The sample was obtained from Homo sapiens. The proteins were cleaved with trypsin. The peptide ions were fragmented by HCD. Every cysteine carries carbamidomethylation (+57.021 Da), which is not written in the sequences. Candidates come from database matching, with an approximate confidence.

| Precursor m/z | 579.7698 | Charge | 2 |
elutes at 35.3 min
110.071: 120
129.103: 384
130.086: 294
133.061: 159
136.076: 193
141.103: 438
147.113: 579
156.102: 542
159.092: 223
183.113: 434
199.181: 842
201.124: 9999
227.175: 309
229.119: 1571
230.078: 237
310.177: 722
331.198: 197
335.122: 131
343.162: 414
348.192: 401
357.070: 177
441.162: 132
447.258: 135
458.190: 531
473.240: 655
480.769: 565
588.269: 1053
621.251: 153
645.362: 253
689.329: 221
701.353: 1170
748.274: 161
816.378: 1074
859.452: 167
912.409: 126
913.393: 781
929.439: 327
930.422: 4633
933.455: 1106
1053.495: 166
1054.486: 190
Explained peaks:
147.11,y1 +K
310.18,y2 +Y
473.24,y3 +Y
588.27,y4 +D
701.35,y5 +I
816.38,y6 +N[+0.9840]
930.42,y7 +N
229.12,b2 +DI
343.16,b3 +N
458.19,b4 +N[+0.9840]
129.10,y1-H2O
130.09,y1-NH3
912.41,y7-H2O
913.39,y7-NH3
441.16,b4-NH3
201.12,a2
230.08,internal NN[+0.9840]
136.08,immonium Y
Rank 1: DINN[+0.9840]IDYYK (confident)
Calculated monoisotopic mass: 1157.5241 Da
Species: Homo sapiens